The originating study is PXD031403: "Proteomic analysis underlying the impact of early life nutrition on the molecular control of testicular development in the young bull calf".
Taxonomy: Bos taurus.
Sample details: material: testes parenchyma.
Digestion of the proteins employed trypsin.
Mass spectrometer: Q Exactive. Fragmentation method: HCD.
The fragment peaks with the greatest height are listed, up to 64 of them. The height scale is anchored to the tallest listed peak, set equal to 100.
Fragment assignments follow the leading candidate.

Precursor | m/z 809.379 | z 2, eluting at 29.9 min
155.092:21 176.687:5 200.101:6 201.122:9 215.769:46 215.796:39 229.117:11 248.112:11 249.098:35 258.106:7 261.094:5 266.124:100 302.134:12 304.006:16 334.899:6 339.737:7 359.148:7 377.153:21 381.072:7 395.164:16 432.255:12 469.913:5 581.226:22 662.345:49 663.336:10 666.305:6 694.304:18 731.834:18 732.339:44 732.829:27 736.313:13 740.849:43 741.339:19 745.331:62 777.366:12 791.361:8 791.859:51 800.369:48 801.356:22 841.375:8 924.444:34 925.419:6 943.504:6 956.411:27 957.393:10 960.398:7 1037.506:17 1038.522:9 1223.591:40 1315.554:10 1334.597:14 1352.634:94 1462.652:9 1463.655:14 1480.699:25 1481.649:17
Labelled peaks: 432.255 (y3 +REK) | 662.345 (y5 +TE) | 777.366 (y6 +D) | 924.444 (y7 +F) | 1037.506 (y8 +I) | 1223.591 (y10 +GE) | 1352.634 (y11 +E) | 1480.699 (y12 +Q) | 740.849 (y12++) | 266.124 (b2 +HQ) | 395.164 (b3 +E) | 581.226 (b5 +GE) | 694.304 (b6 +I) | 841.375 (b7 +F) | 956.411 (b8 +D) | 736.313 (b12++) | 1334.597 (y11-H2O) | 1462.652 (y12-H2O) | 1463.655 (y12-NH3) | 731.834 (y12-H2O++) | 732.339 (y12-NH3++) | 248.112 (b2-H2O) | 249.098 (b2-NH3) | 377.153 (b3-H2O) | 800.369 (p-H2O++) | 258.106 (int(QE))
Peptide: HQEGEIFDTEREK, probability 99%
Mods: none
Chemical formula: C68H104N20O26
Calculated mass: 1616.7431 Da
Share of listed intensity explained: 61%
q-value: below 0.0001
Precursor neutral mass: 1616.743 Da
Residues the ladder does not order: G4-E5, T9-E10, R11-E12